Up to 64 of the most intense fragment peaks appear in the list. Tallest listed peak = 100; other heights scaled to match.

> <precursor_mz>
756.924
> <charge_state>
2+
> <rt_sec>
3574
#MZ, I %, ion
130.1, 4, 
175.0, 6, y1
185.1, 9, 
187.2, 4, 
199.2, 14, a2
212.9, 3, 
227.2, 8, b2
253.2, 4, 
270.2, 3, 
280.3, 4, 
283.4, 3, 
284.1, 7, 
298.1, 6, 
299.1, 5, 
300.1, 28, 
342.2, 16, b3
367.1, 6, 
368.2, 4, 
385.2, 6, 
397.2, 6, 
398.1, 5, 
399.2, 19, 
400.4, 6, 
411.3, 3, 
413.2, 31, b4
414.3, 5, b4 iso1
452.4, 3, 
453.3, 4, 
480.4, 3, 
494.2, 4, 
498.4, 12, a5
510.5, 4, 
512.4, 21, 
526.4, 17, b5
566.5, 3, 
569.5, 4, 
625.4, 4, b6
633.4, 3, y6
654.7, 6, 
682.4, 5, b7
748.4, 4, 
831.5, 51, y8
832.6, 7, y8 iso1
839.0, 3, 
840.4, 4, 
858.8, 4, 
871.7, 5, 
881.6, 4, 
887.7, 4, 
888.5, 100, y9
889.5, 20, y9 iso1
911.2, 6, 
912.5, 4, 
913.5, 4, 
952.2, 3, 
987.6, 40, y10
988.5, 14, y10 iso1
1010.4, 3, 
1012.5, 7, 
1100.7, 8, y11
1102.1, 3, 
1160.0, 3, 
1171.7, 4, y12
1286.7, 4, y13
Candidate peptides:
- ILDALVGPTASQATR: 99%
Modifications: none; Monoisotopic mass: 1511.8308 Da; Backbone bonds with an ion: 8 of 14; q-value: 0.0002; Organism: Methylorubrum extorquens; Order not shown by the fragments: P8-T9, A10-T14

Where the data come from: Material from Methylorubrum extorquens PA1 was analysed. Conditions of this sample: strain: PA1; material: bacterial cells. Enzyme: trypsin. Instrument: Orbitrap Fusion, HCD. The fragment scans are low resolution (about ±0.5 m/z).